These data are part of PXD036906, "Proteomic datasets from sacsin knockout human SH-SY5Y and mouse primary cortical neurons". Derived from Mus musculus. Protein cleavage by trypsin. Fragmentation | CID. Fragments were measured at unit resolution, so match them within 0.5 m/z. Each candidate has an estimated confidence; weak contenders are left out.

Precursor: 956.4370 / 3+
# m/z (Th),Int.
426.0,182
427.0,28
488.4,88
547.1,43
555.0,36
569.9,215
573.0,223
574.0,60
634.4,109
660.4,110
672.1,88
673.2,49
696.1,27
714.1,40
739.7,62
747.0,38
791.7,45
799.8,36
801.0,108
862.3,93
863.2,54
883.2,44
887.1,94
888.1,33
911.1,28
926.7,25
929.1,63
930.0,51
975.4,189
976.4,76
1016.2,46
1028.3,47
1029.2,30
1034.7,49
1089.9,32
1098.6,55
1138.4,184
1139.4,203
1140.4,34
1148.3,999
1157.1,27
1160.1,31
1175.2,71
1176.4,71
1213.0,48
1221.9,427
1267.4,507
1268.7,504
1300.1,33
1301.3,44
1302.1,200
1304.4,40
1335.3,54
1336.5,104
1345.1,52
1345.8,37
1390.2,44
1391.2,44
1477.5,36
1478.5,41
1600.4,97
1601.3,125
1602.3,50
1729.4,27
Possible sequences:
* [+229.1629]-FVAISDLYEPIDDGSESQVFC[+57.0215]SC[+57.0215], 0.99
Theoretical neutral mass: 2866.2880 Da | Mass error: +0.4 ppm | Bonds covered: 14 of 22 | Neutral mass: 2866.289 Da | Residues the ladder does not order: F1-A3, S5-D6, P10-I11, G14-S15, S17-Q18, C21-S22
Peaks accounted for: 1148.3 -> b19^2, 1267.4 -> b9, 1221.9 -> b20^2, 573.0 -> y4, 1139.4 -> b19-H2O^2 or b19-NH3^2, 975.4 -> b7, 1138.4 -> b8, 426.0 -> y3, 660.4 -> b4, 634.4 -> b9^2, 1600.4 -> y14, 887.1 -> y7, 862.3 -> b6, 488.4 -> b7^2, 672.1 -> y5, 976.4 -> b7+i, 574.0 -> y4+i, 1098.6 -> b18^2, 863.2 -> b6+i, 1345.1 -> b22^2, 673.2 -> y5+i, 1016.2 -> y8, 1391.2 -> y12+i, 1390.2 -> y12, 547.1 -> b3, 1478.5 -> b11+i, 1477.5 -> b11, 555.0 -> y4-H2O, 888.1 -> y7+i, 1160.1 -> y10, 427.0 -> y3+i, 1729.4 -> y15